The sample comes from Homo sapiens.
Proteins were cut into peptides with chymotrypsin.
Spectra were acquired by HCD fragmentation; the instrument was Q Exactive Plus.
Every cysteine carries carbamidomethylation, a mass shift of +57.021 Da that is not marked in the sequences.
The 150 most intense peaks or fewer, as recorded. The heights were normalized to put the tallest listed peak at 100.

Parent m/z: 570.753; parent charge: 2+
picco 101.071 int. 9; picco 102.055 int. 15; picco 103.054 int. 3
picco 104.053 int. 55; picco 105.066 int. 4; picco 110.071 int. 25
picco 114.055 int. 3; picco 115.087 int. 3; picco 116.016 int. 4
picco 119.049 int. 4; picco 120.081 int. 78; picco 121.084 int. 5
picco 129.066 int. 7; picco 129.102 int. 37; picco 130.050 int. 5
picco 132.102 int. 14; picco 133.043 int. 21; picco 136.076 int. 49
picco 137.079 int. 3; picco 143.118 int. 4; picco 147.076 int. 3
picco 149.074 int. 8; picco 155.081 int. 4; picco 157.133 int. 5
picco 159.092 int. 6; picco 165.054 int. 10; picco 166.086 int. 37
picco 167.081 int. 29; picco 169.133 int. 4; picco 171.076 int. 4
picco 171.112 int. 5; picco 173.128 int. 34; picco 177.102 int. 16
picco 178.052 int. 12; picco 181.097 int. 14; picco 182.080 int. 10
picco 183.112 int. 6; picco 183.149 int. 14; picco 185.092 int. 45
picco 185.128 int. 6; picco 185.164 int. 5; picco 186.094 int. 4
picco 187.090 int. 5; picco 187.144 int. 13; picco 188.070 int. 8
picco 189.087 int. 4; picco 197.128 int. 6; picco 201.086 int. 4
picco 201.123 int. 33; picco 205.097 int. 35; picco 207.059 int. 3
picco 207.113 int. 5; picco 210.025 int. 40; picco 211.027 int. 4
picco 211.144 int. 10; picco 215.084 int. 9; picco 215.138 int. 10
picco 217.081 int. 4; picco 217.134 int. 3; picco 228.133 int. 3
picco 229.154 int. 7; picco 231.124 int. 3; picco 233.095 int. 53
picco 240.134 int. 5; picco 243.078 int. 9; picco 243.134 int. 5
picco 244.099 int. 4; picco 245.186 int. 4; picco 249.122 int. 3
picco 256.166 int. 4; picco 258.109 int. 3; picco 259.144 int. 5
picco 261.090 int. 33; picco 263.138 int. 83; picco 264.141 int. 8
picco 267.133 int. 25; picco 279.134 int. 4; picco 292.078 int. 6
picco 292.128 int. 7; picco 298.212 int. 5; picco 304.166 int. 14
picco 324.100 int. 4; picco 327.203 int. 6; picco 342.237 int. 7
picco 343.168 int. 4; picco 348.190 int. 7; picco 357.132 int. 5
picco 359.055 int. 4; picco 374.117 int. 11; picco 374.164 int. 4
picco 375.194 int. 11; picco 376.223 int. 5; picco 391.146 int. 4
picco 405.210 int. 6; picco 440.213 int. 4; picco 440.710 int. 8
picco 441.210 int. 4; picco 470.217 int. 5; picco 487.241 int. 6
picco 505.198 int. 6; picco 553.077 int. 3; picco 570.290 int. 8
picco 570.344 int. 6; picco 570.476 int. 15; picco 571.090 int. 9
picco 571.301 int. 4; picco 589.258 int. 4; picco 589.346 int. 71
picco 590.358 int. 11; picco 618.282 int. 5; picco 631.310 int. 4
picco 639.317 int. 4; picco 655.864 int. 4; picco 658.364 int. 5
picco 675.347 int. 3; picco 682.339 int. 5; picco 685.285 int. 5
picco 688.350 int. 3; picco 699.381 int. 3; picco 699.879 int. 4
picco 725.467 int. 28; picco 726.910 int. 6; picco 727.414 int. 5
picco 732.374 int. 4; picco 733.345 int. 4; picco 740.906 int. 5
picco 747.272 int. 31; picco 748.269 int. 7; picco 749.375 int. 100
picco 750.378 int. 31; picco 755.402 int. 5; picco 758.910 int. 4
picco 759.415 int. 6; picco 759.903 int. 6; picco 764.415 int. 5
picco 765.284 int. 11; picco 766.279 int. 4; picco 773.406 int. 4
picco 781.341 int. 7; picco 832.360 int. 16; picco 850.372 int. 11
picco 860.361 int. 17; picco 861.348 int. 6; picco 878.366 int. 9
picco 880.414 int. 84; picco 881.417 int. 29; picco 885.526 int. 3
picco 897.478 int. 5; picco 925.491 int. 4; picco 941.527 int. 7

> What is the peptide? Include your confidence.
EMMCGRLPF
Confidence: 99%
Alternatives: none close

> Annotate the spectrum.
749.375 (y6), 880.414 (y7), 263.138 (y2), 120.081 (imm F), 589.346 (y5), 104.053 (imm M), 233.095 (a2), 166.086 (y1), 261.090 (b2), 750.378 (y6 M+1), 747.272 (b6-18), 881.417 (y7 M+1), 133.043 (imm C(cam)), 860.361 (b7-18), 102.055 (a1), 183.149 (LP-28 internal), 765.284 (b6), 374.117 (b3-18), 850.372 (a7), 375.194 (y6(2+)), 211.144 (LP internal), 878.366 (b7), 243.078 (b2-18), 264.141 (y2 M+1), 440.710 (y7(2+)), 748.269 (b6-18 M+1), 861.348 (b7-17), 505.198 (MCGR internal), 292.078 (MC internal), 487.241 (CGRL internal), 376.223 (y3), 121.084 (imm F M+1), 441.210 (y7(2+) M+1)

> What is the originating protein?
RAC-beta serine/threonine-protein kinase (AKT2, P31751), residues 342 to 350; it is shared, with other genes numbering 2.